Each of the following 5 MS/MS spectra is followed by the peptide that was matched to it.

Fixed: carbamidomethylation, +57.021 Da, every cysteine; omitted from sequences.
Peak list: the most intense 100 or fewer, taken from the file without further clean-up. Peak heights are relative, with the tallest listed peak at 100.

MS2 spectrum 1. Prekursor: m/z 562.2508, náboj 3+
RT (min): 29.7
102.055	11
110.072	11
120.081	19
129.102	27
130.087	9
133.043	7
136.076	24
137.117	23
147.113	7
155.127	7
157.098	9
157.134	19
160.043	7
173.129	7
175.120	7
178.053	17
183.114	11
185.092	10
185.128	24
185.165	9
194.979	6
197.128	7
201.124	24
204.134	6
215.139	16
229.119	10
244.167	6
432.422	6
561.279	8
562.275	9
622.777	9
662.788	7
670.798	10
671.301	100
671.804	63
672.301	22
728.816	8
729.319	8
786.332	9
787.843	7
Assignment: LDDPSCPR[+10.0083]PECYR[+10.0083] [good, 90%]
Explained peaks:
102.055 imm E
133.043 imm C(cam)
136.076 imm Y
157.098 PS-CO internal
185.092 PS internal
185.128 y1+
201.124 a2+
229.119 b2+
622.777 y9++
662.788 y10-NH3++
671.301 y10++
671.804 y10++ iso1
672.301 y10++ iso2
728.816 y11++
729.319 y11++ iso1
786.332 y12++

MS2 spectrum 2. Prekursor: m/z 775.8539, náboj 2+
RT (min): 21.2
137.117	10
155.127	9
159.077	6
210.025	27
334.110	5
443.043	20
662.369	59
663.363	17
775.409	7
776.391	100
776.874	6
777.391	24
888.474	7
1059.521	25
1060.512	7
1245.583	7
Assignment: SAM[+15.9949]GEGGGPEPGPANAK[+8.0142] [good, 90%]
Explained peaks:
137.117 y1-H2O+
155.127 y1+
159.077 b2+
662.369 y7+
888.474 y9+
1059.521 y12+
1245.583 y14+

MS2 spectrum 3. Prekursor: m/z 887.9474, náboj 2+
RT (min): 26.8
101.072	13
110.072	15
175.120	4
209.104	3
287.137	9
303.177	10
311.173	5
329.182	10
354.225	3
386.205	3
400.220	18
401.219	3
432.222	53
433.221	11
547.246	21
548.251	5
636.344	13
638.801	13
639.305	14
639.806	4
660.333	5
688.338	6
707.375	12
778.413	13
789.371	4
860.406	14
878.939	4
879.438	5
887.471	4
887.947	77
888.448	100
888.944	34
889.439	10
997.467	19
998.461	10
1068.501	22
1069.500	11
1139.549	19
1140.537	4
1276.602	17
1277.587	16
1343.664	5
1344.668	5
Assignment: ISQAVHAAHAEIN[+0.9840]EAGR [firm, 99%]
Explained peaks:
101.072 imm Q
110.072 imm H
175.120 y1+
209.104 HA internal
287.137 SQA internal
303.177 y3+
311.173 b3-H2O+
329.182 b3+
386.205 SQAV internal
400.220 b4+
432.222 y4+
433.221 y4+ iso1
547.246 y5+
548.251 y5+ iso1
636.344 b6+
638.801 y12++
639.305 y12++ iso1
639.806 y12++ iso2
660.333 y6+
688.338 y13++
707.375 b7+
778.413 b8+
789.371 y7+
860.406 y8+
878.939 p-H2O++
879.438 p-NH3++
887.947 p++
888.448 p++ iso1
888.944 p++ iso2
889.439 p++ iso3
997.467 y9+
1068.501 y10+
1069.500 y10+ iso1
1139.549 y11+
1276.602 y12+
1343.664 b13+
1344.668 b13+ iso1

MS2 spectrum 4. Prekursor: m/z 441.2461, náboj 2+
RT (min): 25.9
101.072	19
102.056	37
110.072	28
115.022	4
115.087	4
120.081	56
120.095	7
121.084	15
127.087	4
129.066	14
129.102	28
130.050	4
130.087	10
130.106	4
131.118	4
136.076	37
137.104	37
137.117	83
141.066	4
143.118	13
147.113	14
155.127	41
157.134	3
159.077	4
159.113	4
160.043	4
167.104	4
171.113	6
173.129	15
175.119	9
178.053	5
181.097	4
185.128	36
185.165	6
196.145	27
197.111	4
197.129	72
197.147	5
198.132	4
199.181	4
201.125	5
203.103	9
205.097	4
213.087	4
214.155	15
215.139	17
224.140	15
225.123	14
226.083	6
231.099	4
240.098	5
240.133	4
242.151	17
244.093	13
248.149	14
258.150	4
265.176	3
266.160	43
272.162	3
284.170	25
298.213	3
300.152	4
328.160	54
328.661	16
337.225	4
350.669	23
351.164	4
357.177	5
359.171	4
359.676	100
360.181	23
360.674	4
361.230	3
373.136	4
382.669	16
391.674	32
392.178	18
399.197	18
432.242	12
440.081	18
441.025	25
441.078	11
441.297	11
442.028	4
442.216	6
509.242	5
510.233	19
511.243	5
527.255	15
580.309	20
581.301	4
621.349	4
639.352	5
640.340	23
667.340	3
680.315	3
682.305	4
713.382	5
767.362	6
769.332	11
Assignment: QLLQDEK[+8.0142] [firm, 99%]
Explained peaks:
101.072 a1+
102.056 imm E
137.117 y1-H2O+
155.127 y1+
214.155 a2+
224.140 b2-H2O+
225.123 b2-NH3+
242.151 b2+
266.160 y2-H2O+
284.170 y2+
337.225 b3-H2O+
357.177 LQD internal
373.136 QDE internal
399.197 y3+
432.242 p-H2O++
509.242 y4-H2O+
510.233 y4-NH3+
527.255 y4+
580.309 b5-H2O+
640.340 y5+

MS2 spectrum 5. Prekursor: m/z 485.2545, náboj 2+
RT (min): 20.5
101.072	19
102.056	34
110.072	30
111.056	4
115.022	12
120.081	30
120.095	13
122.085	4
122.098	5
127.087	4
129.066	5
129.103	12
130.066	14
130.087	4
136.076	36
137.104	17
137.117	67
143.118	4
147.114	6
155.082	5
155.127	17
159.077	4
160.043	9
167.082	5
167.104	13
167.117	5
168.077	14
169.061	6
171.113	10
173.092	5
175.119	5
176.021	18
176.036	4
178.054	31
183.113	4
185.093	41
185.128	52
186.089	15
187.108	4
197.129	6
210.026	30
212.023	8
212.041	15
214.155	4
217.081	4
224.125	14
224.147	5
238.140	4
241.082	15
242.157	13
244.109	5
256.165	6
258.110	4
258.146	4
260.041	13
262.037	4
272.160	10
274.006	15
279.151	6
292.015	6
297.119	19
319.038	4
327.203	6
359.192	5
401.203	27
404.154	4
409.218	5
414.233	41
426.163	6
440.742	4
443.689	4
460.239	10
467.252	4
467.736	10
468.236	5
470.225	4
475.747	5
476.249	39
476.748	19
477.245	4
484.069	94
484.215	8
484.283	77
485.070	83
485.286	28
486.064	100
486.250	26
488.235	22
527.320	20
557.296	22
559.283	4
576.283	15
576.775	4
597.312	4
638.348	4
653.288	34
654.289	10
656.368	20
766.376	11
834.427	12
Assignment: QGQELSAAR[+10.0083] [firm, 99%]
Explained peaks:
101.072 a1+
102.056 imm E
167.117 y1-H2O+
168.077 b2-H2O+
169.061 b2-NH3+
185.128 y1+
186.089 b2+
256.165 y2+
272.160 LSA internal
297.119 b3-NH3+
327.203 y3+
401.203 ELSA internal
414.233 y4+
426.163 b4-NH3+
476.249 p-H2O++
476.748 p-H2O++ iso1
477.245 p-H2O++ iso2
527.320 y5+
638.348 y6-H2O+
656.368 y6+

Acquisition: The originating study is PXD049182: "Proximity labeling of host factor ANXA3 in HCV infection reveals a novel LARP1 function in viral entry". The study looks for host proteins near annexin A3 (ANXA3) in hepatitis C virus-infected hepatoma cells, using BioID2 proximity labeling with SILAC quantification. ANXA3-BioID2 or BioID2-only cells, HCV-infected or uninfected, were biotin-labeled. The proteins underwent trypsin digestion. Fragmentation: HCD; instrument: Q Exactive.